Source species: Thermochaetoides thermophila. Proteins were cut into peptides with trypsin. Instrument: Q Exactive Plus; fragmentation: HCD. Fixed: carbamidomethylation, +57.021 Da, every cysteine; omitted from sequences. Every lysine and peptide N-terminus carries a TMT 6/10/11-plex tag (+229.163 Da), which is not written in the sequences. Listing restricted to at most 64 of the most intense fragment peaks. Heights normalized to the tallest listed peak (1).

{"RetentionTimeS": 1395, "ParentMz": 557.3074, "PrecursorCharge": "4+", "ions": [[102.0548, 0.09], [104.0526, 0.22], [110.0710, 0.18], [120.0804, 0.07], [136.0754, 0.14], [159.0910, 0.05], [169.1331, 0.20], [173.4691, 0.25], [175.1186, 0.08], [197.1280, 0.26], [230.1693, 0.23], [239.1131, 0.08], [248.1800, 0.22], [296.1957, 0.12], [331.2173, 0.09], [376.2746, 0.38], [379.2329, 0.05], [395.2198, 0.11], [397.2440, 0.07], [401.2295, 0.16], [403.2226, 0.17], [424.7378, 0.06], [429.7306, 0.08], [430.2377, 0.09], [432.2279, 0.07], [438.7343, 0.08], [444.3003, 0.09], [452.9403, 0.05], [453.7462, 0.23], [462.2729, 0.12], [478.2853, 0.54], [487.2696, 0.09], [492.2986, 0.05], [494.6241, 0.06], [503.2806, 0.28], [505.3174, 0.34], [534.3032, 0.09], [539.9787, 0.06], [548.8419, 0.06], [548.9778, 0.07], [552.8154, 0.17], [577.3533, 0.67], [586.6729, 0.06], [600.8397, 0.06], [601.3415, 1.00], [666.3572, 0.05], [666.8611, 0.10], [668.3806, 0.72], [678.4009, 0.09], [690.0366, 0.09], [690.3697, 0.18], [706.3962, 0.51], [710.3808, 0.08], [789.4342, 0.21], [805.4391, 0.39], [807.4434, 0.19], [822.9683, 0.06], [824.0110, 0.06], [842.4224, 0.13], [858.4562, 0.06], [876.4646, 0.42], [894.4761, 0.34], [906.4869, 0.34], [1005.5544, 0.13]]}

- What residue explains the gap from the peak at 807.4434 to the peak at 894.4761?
  Here the gap is 87.0327, a match for serine (S) with its residue mass of 87.0320.

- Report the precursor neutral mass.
  2225.200 Da, from (m/z − 1.00728) × 4.

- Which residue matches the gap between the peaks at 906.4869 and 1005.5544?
  The distance between the peaks is 99.0675, which fits the residue mass of valine (V), 99.0684.

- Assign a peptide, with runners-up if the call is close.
  TFVETSMPVVTHYEK - 0.90

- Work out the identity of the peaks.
  - E immonium, 102.0548
- M immonium, 104.0526
- H immonium, 110.0710
- F immonium, 120.0804
- Y immonium, 136.0754
- int PV-CO, 169.1331
- int PV, 197.1280
- tag ion, 230.1693
- int TH, 239.1131
- int PVV, 296.1957
- b1+, 331.2173
- y1+, 376.2746
- int PVVT, 397.2440
- y8+++, 401.2295
- y4++, 403.2226
- y5++, 453.7462
- b2+, 478.2853
- y6++, 503.2806
- y2+, 505.3174
- int PVVTH, 534.3032
- y7++, 552.8154
- b3+, 577.3533
- y8++, 601.3415
- y9++, 666.8611
- y3+, 668.3806
- a4+, 678.4009
- b4+, 706.3962
- y10++, 710.3808
- b5-H2O+, 789.4342
- y4+, 805.4391
- b5+, 807.4434
- b6-H2O+, 876.4646
- b6+, 894.4761
- y5+, 906.4869
- y6+, 1005.5544